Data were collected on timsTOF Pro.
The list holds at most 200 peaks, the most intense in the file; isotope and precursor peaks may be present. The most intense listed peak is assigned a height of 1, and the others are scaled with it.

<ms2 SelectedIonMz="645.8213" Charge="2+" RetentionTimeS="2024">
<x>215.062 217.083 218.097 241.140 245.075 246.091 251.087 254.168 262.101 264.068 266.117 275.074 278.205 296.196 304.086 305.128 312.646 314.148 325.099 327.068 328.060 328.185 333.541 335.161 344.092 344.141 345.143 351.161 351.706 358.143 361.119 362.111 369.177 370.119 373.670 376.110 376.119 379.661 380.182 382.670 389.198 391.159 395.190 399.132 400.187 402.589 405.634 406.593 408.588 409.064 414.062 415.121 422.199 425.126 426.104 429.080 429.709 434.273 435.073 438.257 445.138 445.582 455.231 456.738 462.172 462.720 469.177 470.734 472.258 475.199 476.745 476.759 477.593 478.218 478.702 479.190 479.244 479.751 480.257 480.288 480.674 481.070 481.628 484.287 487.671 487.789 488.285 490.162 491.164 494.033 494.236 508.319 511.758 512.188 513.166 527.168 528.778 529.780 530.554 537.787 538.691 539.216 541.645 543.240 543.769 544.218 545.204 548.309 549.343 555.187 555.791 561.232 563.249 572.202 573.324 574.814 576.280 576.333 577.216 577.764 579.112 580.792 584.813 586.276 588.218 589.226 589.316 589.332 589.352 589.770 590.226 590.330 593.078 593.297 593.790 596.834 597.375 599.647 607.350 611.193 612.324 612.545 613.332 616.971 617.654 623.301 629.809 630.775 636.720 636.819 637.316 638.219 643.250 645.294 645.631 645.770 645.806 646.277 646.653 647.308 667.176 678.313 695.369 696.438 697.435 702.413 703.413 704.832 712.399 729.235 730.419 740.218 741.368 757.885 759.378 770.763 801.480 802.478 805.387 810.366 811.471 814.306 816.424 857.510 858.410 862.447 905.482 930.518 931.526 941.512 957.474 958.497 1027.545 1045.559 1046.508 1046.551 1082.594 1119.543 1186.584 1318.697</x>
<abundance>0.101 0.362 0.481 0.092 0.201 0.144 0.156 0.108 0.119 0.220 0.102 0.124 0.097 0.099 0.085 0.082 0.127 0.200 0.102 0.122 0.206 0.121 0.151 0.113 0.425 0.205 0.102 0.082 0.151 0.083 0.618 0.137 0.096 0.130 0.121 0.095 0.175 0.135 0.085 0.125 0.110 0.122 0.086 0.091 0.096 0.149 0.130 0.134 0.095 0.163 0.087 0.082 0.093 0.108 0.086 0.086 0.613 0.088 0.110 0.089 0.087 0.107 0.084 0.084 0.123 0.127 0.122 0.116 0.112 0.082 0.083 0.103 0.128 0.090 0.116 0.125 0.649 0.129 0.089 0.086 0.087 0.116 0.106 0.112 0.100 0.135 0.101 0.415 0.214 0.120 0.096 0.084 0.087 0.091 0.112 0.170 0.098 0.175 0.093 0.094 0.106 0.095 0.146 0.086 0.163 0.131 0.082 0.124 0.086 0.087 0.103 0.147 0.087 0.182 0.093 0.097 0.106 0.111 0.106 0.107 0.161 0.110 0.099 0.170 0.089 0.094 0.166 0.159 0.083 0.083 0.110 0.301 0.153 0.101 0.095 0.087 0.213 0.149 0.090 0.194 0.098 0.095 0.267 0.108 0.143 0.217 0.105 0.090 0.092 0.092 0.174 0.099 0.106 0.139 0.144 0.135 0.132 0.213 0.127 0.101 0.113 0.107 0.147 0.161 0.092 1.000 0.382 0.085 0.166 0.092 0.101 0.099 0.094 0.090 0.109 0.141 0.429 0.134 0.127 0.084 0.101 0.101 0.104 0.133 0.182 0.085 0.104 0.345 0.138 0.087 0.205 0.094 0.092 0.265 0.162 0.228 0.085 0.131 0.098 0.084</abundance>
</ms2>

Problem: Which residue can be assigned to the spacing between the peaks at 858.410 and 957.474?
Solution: The residue matching the gap of 99.064 is valine (V), residue mass 99.068.

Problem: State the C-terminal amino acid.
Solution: That is serine (S).

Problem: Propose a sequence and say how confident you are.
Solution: NMDEVLRVVES
How sure: 0.99

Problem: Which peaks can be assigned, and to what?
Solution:
m/z 217.08: y2-H2O
m/z 218.10: a2
m/z 246.09: b2
m/z 328.19: internal-VVE
m/z 344.09: b3-NH3
m/z 351.71: y6++
m/z 361.12: b3
m/z 376.12: internal-MDE
m/z 429.71: b7++
m/z 470.73: b8-NH3++
m/z 479.24: b8++
m/z 484.29: internal-RVVE
m/z 490.16: b4
m/z 491.16: b4 isotope
m/z 528.78: b9++
m/z 561.23: a5
m/z 572.20: b5-NH3
m/z 589.23: b5
m/z 589.33: y5
m/z 593.30: b10++
m/z 636.82: precursor-H2O++
m/z 637.32: precursor-NH3++
m/z 702.41: y6
m/z 703.41: y6 isotope
m/z 801.48: y7
m/z 802.48: y7 isotope
m/z 858.41: b7
m/z 930.52: y8
m/z 931.53: y8 isotope
m/z 957.47: b8
m/z 1027.55: y9-H2O
m/z 1045.56: y9

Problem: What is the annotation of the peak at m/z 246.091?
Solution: The peak at m/z 246.091 is b2: the first 2 residues (NM), charge 1+.

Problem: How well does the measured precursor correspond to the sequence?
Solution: Taking 645.8216 as the calculated m/z, the error equals -0.4 ppm.

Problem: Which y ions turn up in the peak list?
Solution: y5, y6, y7, y8 and y9.